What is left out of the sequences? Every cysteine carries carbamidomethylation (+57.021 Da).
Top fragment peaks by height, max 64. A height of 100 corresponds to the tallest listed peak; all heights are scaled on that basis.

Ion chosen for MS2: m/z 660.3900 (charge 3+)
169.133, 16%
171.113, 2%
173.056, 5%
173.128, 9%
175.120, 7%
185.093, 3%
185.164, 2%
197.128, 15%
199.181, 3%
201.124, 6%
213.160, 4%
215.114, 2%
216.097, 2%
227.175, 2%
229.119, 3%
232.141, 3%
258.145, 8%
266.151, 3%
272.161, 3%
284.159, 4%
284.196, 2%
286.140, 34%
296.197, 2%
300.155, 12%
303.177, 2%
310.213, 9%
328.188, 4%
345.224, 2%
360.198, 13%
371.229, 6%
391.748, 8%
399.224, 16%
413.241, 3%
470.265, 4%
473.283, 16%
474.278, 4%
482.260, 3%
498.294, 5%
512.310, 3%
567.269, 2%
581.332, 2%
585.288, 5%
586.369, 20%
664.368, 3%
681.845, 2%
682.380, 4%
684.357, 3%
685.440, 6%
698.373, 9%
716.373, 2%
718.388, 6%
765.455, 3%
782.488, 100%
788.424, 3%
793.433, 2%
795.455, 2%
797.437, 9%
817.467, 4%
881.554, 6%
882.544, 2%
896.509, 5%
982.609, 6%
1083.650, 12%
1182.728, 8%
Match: DGLIADLVVTTVPVLIGAGR
Confidence in the match: confident, 99%
Modified residues: none | Molecular formula: C89H155N23O27 | Monoisotopic mass: 1978.1463 Da | Precursor mass error: +1.0 ppm | Cleavages seen: 18 of 19 | Species: Cupriavidus metallidurans | Neutral mass: 1978.148 Da | Order taken from the database: D1-G2
Fragment annotation: 782.488 [y8]; 286.140 [b3]; 586.369 [y6]; 169.133 [VP-CO internal]; 399.224 [b4]; 473.283 [y5]; 197.128 [VP internal]; 360.198 [y4]; 300.155 [IAD internal]; 1083.650 [y11]; 797.437 [b8]; 310.213 [PVL internal]; 698.373 [b7]; 173.128 [VT-CO internal]; 258.145 [a3]; 391.748 [y8(2+)]; 1182.728 [y12]; 175.120 [y1]; 881.554 [y9]; 201.124 [VT internal]; 982.609 [y10]; 685.440 [y7]; 371.229 [a4]; 585.288 [b6]; 173.056 [b2]; 896.509 [b9]; 328.188 [DLV internal]; 470.265 [b5]; 213.160 [LV internal]; 229.119 [DL internal]; 232.141 [y2]; 765.455 [y8-NH3]; 413.241 [LIAD internal]; 199.181 [LI-CO internal]; 284.196 [GLI internal]; 185.164 [LV-CO internal]; 171.113 [GL internal]; 296.197 [VPV internal]; 215.114 [y2-NH3]; 227.175 [LI internal]; 303.177 [y3]; 567.269 [b6-H2O]

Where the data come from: Species of origin: Cupriavidus metallidurans CH34. Conditions of this sample: medium: Tris-buffered mineral salt medium with sodium gluconate. Enzyme used for proteolysis: trypsin. Fragmentation: HCD; instrument: Orbitrap Exploris 480.